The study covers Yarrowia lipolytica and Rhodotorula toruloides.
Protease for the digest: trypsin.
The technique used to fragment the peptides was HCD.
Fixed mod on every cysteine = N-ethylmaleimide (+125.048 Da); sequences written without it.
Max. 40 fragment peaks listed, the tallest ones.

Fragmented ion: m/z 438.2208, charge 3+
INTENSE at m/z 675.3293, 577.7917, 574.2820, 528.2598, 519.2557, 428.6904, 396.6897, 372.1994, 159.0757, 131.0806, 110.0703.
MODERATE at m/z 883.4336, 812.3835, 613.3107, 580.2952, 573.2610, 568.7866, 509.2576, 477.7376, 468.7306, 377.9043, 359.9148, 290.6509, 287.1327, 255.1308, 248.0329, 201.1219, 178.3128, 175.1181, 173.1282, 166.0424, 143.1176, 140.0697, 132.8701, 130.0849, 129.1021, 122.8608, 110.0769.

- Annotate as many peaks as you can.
  immonium H: 110.0703
y1-H2O: 129.1021
y1-NH3: 130.0849
a2: 131.0806
b2: 159.0757
internal VT-CO: 173.1282
internal VT: 201.1219
y9-H2O²⁺: 468.7306
y9²⁺: 477.7376
y10-H2O²⁺: 519.2557
y10²⁺: 528.2598
y11-H2O²⁺: 568.7866
y5: 574.2820
y11²⁺: 577.7917
y12²⁺: 613.3107
y6: 675.3293
y7: 812.3835
y8: 883.4336

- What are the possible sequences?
  SAVTAAHTPDNTK (firm)

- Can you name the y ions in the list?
  y5, y6, y7, y8, y9, y10, y11 and y12.

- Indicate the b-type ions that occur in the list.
  b2.

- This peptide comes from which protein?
  RHTO0S02e04346g1_1 (RHTO0S_02e04346g, A0A061AGA3, Rhodotorula toruloides), residues 599 to 611; the same sequence is also encoded elsewhere (other genes: 2).